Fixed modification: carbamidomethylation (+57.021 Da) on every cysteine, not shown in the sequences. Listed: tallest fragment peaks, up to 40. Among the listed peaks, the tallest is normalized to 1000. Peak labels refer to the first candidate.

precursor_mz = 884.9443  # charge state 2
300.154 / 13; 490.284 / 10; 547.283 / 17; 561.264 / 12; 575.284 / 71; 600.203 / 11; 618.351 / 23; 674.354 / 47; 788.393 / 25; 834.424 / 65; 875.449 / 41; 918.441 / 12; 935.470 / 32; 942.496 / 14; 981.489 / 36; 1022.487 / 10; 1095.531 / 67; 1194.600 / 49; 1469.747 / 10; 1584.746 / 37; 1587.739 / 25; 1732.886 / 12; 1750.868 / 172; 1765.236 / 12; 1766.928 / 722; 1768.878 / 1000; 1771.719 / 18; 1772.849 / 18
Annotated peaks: y3 +K[hydroxyisobutyryl]EK = 490.28, y4 +Q = 618.35, y6 +SE = 834.42, y7 +F = 981.49, y8 +N = 1095.53, y9 +V = 1194.60, y11 +QF = 1469.75, y12 +D = 1584.75, b3 +ALD = 300.15, b5 +QF = 575.28, b6 +V = 674.35, b7 +N = 788.39, b8 +F = 935.47, b9 +S = 1022.49, b8-NH3 = 918.44, a5 = 547.28, parent = 1768.88
Likeliest peptide: ALDQFVNFSEQK[hydroxyisobutyryl]EK
Chance of being right: 90%
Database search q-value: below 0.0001 | Precursor neutral mass: 1767.874 Da

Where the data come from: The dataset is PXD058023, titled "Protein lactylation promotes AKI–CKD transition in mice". Sample: Mus musculus. Conditions of this sample: material: kidney. The proteins underwent trypsin digestion. The instrument in this experiment was timsTOF Pro. Where isotope peaks gave a fragment's charge, it was converted to its singly charged m/z.